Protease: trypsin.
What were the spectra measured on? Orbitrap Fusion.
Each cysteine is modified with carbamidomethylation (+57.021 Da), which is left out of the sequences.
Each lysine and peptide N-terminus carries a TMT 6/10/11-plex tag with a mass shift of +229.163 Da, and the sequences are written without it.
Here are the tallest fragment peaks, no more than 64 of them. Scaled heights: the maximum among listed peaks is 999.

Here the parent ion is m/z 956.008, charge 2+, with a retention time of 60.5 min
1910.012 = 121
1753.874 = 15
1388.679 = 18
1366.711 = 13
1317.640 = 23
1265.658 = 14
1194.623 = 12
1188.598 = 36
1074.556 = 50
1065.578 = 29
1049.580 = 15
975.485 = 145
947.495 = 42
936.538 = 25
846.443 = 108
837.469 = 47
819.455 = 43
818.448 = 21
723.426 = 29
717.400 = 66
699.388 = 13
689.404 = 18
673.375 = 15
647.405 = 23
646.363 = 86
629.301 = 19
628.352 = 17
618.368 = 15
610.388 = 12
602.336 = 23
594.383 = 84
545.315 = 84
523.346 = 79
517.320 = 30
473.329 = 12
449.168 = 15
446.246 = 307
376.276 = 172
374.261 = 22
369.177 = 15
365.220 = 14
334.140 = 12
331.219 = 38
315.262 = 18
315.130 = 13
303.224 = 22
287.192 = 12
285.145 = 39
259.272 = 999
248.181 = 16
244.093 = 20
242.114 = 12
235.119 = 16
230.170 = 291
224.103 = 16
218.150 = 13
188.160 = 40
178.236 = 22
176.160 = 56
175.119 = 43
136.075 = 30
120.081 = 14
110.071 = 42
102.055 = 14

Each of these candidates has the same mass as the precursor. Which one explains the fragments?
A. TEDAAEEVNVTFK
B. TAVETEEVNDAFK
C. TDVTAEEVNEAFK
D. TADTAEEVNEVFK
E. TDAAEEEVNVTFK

TDVTAEEVNEAFK, choice C. How many b and y ions does each candidate match? 4 for A, 6 for B, 21 for C, 4 for D and 5 for E.

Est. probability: 99%
Fragment matches: 446.246 b2, 230.170 intact tag, 376.276 y1, 975.485 b7, 846.443 b6, 646.363 b4, 594.383 y3, 545.315 b3, 523.346 y2, 717.400 b5, 1074.556 b8, 837.469 y5, 819.455 y5-H2O, 947.495 prec-NH3++, 331.219 b1, 1188.598 b9, 517.320 a3, 723.426 y4, 1065.578 y7, 936.538 y6, 1317.640 b10, 303.224 a1, 818.448 a6, 244.093 internal NE, 1388.679 b11, 689.404 a5, 628.352 b4-H2O, 618.368 a4, 102.055 Imm-E, 1265.658 y9, 120.081 Imm-F, 1366.711 y10, 699.388 b5-H2O, 315.130 internal NEA, 1194.623 y8